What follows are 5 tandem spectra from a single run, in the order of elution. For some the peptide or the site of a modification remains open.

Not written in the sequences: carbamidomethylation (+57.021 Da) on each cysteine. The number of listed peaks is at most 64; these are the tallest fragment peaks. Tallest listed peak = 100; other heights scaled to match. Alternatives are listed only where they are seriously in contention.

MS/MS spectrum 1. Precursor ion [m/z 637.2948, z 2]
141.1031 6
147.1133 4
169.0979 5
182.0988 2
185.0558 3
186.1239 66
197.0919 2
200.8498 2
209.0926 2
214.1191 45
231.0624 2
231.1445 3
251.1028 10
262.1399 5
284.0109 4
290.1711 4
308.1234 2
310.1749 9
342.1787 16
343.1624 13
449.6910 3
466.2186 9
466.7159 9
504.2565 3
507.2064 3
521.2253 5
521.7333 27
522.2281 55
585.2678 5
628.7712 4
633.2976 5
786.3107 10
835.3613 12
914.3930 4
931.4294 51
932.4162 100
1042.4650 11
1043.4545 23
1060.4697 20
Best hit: NVQPSDQ[Deamidated]GHYK (confidence 0.99)
What each peak is: y1 = 147.1133, y2 = 310.1749, y4 = 504.2565, y5 = 633.2976, y7 = 835.3613, y8 = 932.4162, y8²⁺ = 466.7159, y9 = 1060.4697, b2 = 214.1191, b3 = 342.1787, y8-H2O = 914.3930, y9-H2O = 1042.4650, y9-NH3 = 1043.4545, y9-H2O²⁺ = 521.7333, y9-NH3²⁺ = 522.2281, b2-NH3 = 197.0919, a2 = 186.1239

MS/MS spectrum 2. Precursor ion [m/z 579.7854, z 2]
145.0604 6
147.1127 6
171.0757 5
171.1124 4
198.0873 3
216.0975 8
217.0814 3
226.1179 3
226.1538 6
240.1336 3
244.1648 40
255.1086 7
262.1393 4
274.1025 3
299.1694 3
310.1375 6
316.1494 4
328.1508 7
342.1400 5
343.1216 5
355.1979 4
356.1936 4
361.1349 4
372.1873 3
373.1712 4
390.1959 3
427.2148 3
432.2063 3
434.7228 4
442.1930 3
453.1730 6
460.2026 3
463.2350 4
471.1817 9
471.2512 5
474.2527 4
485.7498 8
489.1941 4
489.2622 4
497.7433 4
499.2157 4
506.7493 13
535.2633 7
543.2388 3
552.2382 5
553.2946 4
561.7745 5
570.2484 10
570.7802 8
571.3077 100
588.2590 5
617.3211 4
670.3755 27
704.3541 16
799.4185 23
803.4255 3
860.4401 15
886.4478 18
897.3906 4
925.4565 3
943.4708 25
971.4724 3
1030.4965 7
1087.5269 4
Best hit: AGSGSQ[Deamidated]VPTEPK (confidence 0.99)
What each peak is: y1 = 147.1127, y2 = 244.1648, y4 = 474.2527, y5 = 571.3077, y6 = 670.3755, y7 = 799.4185, y8 = 886.4478, y9 = 943.4708, y10 = 1030.4965, y11 = 1087.5269, b3 = 216.0975, b6 = 489.1941, b7 = 588.2590, y2-H2O = 226.1538, y3-H2O = 355.1979, y5-H2O = 553.2946, y8-H2O²⁺ = 434.7228, y9-H2O = 925.4565, y9-H2O²⁺ = 463.2350, y10-H2O²⁺ = 506.7493, y11-H2O²⁺ = 535.2633, b3-H2O = 198.0873, b4-H2O = 255.1086, b5-H2O = 342.1400, b6-H2O = 471.1817, b7-H2O = 570.2484, b10-H2O = 897.3906, precursor-H2O²⁺ = 570.7802, internal GS = 145.0604, internal SQ[Deamidated] = 217.0814, internal GSQ[Deamidated] = 274.1025, internal PTE-H2O = 310.1375, internal SQ[Deamidated]V = 316.1494, internal PTE = 328.1508, internal SGSQ[Deamidated] = 361.1349, internal GSQ[Deamidated]V = 373.1712, internal Q[Deamidated]VPT = 427.2148

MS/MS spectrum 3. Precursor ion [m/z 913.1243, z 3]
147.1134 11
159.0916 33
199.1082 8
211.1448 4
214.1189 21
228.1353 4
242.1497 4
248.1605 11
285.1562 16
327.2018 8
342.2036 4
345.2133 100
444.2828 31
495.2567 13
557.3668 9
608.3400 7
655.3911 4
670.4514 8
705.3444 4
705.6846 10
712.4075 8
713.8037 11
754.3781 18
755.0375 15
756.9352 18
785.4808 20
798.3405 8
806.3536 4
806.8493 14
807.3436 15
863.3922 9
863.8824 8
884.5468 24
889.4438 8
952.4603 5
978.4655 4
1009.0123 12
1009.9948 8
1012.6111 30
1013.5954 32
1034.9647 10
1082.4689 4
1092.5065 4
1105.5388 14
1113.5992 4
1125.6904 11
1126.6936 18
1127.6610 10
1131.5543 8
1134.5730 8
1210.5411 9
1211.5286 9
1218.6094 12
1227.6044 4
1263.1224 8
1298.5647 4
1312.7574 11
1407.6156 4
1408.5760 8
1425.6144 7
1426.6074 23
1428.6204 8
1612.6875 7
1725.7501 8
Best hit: VNAWTSGHNDQ[Deamidated]SQWLQVDLLVPTK (confidence 0.55); or VNAWTSGHNDQSQ[Deamidated]WLQVDLLVPTK (confidence 0.30); or VNAWTSGHN[Deamidated]DQSQWLQVDLLVPTK (confidence 0.05)
Same sequence; the site is what is uncertain.
What each peak is for the leading candidate: y1 = 147.1134, y2 = 248.1605, y3 = 345.2133, y4 = 444.2828, y5 = 557.3668, y6 = 670.4514, y7 = 785.4808, y8 = 884.5468, y9 = 1012.6111, y10 = 1125.6904, b2 = 214.1189, b3 = 285.1562, b10 = 1082.4689, b11 = 1211.5286, b13 = 1426.6074, b13²⁺ = 713.8037, b14 = 1612.6875, b14²⁺ = 806.8493, b15 = 1725.7501, b15²⁺ = 863.3922, y3-H2O = 327.2018, y21-NH3²⁺ = 1218.6094, b13-H2O = 1408.5760, b14-NH3²⁺ = 798.3405, internal PT = 199.1082, internal QV = 228.1353, internal LQ = 242.1497, internal DLL = 342.2036, imm. W = 159.0916, b14²⁺ isotope = 807.3436

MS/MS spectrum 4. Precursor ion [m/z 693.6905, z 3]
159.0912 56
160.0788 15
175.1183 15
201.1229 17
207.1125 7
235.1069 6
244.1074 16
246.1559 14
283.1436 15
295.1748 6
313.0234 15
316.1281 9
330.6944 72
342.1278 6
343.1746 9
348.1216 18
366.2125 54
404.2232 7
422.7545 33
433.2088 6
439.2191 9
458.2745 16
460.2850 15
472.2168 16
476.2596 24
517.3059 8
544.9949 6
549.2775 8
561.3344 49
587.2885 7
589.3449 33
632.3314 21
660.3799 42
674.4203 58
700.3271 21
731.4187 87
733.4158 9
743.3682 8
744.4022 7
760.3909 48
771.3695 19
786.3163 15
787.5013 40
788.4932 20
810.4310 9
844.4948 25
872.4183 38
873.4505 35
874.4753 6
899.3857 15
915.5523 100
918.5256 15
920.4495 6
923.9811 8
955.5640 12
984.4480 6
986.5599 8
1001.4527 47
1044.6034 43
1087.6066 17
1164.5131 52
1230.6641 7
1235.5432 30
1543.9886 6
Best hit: HAPGLIAALAYETANFYQ[Deamidated]K (confidence 0.95); or HAPGLIAALAYETAN[Deamidated]FYQK (confidence 0.05)
Same sequence; the site is what is uncertain.
What each peak is for the leading candidate: y3 = 439.2191, y5 = 700.3271, y6 = 771.3695, y7 = 872.4183, y8 = 1001.4527, y9 = 1164.5131, y10 = 1235.5432, b5 = 476.2596, b6 = 589.3449, b6²⁺ = 295.1748, b7 = 660.3799, b7²⁺ = 330.6944, b8 = 731.4187, b8²⁺ = 366.2125, b9 = 844.4948, b9²⁺ = 422.7545, b10 = 915.5523, b10²⁺ = 458.2745, internal AY-CO = 207.1125, internal AY = 235.1069

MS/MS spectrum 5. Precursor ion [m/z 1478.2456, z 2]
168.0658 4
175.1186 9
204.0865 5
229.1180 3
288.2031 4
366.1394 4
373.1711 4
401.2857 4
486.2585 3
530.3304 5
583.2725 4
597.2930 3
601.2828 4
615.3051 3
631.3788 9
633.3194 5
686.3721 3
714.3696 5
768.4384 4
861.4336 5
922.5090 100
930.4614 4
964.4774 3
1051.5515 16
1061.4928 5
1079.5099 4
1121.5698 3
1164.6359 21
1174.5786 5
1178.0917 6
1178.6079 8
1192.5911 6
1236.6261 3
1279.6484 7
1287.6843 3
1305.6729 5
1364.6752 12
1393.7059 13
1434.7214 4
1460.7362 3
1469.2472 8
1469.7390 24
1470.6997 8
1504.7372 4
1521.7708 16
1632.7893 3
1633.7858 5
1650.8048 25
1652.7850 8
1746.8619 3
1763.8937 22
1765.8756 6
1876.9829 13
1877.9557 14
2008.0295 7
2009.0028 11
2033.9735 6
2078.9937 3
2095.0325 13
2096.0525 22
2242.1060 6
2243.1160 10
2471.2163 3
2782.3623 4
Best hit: VQ[Deamidated]SGLDLFSMLLEQNDLEPGHTELLR (confidence 0.99)
What each peak is: y1 = 175.1186, y2 = 288.2031, y3 = 401.2857, y4 = 530.3304, y5 = 631.3788, y6 = 768.4384, y8 = 922.5090, y9 = 1051.5515, y10 = 1164.6359, y11 = 1279.6484, y12 = 1393.7059, y13 = 1521.7708, y14 = 1650.8048, y15 = 1763.8937, y16 = 1876.9829, y17 = 2008.0295, y18 = 2095.0325, y19 = 2242.1060, y19²⁺ = 1121.5698, y20²⁺ = 1178.0917, b2 = 229.1180, b4 = 373.1711, b5 = 486.2585, b6 = 601.2828, b7 = 714.3696, b8 = 861.4336, b10 = 1079.5099, b11 = 1192.5911, b12 = 1305.6729, b13 = 1434.7214, b18 = 2033.9735, y13-NH3 = 1504.7372, y14-H2O = 1632.7893, y14-NH3 = 1633.7858, y15-NH3 = 1746.8619, b6-H2O = 583.2725, b9-H2O = 930.4614, b10-H2O = 1061.4928, b11-H2O = 1174.5786, a7 = 686.3721, precursor-H2O²⁺ = 1469.2472, precursor-NH3²⁺ = 1469.7390, y18 isotope = 2096.0525, y19 isotope = 2243.1160

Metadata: Sample organism: Homo sapiens. Virotrap traps protein complexes inside HIV-1 GAG-based virus-like particles released from HEK293T cells, avoiding cell lysis. Particles were purified and analysed by LC-MS/MS for several GAG-bait fusions (A20 with and without TNF, FADD, MYD88, NEMO, RNF41, TANK) against 19 unrelated control experiments. Small-molecule targets were also trapped using a GAG-eDHFR bait with methotrexate-linked simvastatin, tamoxifen or reversine versus DMSO. HEK293T cells expressing GAG-bait fusions plus VSV-G and tagged VSV-G; released virus-like particles purified by single-step antibody capture; proteins digested and analysed by LC-MS/MS on a Q Exactive. Sample conditions: strain: HEK293T; material: virus-like particles; genotype: GAG-FADD bait. Enzyme: trypsin. Fragmentation | HCD.